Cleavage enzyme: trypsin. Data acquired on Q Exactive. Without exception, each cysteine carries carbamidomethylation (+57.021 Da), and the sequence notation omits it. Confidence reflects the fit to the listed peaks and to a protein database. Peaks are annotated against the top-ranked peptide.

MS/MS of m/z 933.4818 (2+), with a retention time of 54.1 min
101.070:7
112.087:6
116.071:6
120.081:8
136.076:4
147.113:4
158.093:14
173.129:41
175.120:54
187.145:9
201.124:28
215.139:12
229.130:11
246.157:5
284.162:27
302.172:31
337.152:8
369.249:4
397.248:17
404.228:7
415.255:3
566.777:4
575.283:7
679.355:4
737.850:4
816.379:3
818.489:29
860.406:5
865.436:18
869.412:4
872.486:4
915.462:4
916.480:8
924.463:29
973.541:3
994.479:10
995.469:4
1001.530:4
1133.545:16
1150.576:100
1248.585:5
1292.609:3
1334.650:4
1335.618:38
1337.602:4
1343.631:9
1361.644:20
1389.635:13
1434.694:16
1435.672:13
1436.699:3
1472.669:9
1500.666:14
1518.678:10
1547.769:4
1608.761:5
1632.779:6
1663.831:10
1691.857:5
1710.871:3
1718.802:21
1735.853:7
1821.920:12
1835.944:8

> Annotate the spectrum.
mz,ion
175.12,y1 +R
246.16,y2 +A
404.23,y4 +SA
679.36,y6 +FQ
865.44,y7 +W
994.48,y8 +E
1150.58,y9 +R
201.12,b2 +SL
302.17,b3 +T
415.26,b4 +L
872.49,b8
1001.53,b9 +E
1691.86,b15
158.09,y1-NH3
229.13,y2-NH3
1133.55,y9-NH3
1248.59,y10-NH3
1335.62,y11-NH3
1434.69,y12-NH3
1547.77,y13-NH3
284.16,b3-H2O
397.25,b4-H2O
173.13,a2
973.54,a9
187.15,int LT-CO
215.14,int LT
101.07,imm. Q
112.09,imm. R-NH3
120.08,imm. F

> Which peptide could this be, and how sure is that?
SLTLVSDREWFQSAAR, 99%

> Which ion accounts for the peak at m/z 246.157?
Assignment for m/z 246.157: y2, i.e. the last 2 residues (AR), charge 1+.

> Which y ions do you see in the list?
y1, y2, y4, y6, y7, y8 and y9.